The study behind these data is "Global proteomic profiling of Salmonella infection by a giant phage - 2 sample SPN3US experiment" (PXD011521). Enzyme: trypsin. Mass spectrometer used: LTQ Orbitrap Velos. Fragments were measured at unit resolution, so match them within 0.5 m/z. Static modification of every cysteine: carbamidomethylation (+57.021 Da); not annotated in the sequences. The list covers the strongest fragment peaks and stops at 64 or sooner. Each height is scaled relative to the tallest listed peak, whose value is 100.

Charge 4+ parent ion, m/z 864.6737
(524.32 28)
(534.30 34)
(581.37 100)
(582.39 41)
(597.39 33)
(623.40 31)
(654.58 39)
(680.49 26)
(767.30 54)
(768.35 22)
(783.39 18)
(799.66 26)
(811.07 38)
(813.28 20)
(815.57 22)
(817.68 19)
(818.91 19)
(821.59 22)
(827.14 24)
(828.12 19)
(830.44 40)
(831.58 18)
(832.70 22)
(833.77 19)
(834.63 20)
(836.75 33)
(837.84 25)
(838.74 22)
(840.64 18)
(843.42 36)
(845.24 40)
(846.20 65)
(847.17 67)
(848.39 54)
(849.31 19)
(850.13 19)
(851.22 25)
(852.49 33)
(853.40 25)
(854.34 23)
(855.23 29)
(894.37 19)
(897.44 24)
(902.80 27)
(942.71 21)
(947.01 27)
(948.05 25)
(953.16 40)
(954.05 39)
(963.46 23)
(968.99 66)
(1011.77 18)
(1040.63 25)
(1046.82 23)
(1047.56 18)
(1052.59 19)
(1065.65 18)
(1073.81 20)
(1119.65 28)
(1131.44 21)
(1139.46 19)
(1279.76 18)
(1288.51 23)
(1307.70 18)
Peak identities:
y4	524.32
y5 +G	581.37
y6 +V	680.49
y7 +S	767.30
y12	1279.76
y15^2 +TRP	817.68
y16^2 +G	846.20
y18^2 +TI	953.16
b4	534.30
b18^2	1040.63
b23^2	1288.51
y5 13C	582.39
y7 13C	768.35
Potential peptides:
1. LEYQW[+31.9898]TNNIGDANTIGTRPDNGLLSVGVSYR: 80%